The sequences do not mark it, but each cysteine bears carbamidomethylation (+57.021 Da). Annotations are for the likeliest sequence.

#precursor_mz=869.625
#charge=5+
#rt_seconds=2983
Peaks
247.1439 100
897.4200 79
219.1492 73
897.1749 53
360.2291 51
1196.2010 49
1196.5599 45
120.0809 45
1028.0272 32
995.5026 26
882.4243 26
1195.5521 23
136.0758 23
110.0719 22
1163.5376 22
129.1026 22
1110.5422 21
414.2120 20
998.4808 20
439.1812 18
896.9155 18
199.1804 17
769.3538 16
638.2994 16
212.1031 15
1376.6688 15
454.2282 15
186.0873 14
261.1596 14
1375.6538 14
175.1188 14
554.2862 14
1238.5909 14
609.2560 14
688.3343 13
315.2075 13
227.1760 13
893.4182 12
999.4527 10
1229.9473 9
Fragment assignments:
- 175.12: y1
- 638.30: y4
- 769.35: y5
- 882.42: y6
- 995.50: y7
- 1110.54: y8
- 1238.59: y9
- 1375.65: y10
- 688.33: y10²⁺
- 998.48: y15²⁺
- 1195.55: y29³⁺
- 247.14: b2
- 360.23: b3
- 219.15: a2
- 186.09: internal-GQ
- 199.18: internal-LL-CO
- 227.18: internal-LL
- 261.16: internal-FL
- 439.18: internal-PPED
- 110.07: imm. H
- 120.08: imm. F
- 136.08: imm. Y
- 1376.67: y10 isotope
Proposed sequence: VFLLGQTPPEDNHPDLSDMLKFESEKHQDILMWNYR isolated at M+1 [85%]
PTMs: none; Monoisotopic mass: 4342.0827 Da; Intensity explained: 58%; Backbone bonds with an ion: 12 of 35; Protein: N-acetyllactosaminide beta-1,3-N-acetylglucosaminyltransferase 2 (B3GNT2, Q9NY97); Position in protein: 179-214; Protein's organism: Homo sapiens

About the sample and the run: Organism of origin: Homo sapiens. Protease for the digest: trypsin. Precursor fragmentation: HCD.